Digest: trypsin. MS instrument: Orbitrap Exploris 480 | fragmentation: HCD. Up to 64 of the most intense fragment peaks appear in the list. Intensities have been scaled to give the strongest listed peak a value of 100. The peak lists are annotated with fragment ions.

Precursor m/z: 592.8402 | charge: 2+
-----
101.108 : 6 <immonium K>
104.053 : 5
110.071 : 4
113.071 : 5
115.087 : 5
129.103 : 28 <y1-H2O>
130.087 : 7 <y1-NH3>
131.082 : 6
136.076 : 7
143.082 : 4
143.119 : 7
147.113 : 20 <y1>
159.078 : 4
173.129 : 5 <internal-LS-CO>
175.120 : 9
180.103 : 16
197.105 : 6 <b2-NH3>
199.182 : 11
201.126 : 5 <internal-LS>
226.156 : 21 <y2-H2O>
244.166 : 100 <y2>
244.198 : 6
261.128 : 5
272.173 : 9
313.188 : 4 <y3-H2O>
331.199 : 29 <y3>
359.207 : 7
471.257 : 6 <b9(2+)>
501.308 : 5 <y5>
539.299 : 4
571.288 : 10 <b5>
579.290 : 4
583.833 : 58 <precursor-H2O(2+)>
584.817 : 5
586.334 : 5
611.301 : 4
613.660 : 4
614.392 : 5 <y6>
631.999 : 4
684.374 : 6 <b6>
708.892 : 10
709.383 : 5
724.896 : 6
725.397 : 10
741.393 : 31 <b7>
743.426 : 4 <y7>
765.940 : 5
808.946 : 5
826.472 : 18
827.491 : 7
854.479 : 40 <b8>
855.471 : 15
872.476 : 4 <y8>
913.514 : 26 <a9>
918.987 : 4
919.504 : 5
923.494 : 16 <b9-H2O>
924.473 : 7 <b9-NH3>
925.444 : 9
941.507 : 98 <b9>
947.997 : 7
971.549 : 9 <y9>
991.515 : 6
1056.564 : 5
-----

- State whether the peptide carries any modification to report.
  No, none.

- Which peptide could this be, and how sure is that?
  GRVEELGLSPK, probability 99%

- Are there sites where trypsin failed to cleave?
  Uncut after R2; total 1.

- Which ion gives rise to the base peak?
  The peak at m/z 244.166 is the ion y2, which here means the last 2 residues (PK), charge 1+.

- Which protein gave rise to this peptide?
  1,4-alpha-glucan branching enzyme (SAMN02745219_00624, A0A1M6CBA7, Desulfofundulus thermosubterraneus), residues 796 to 806.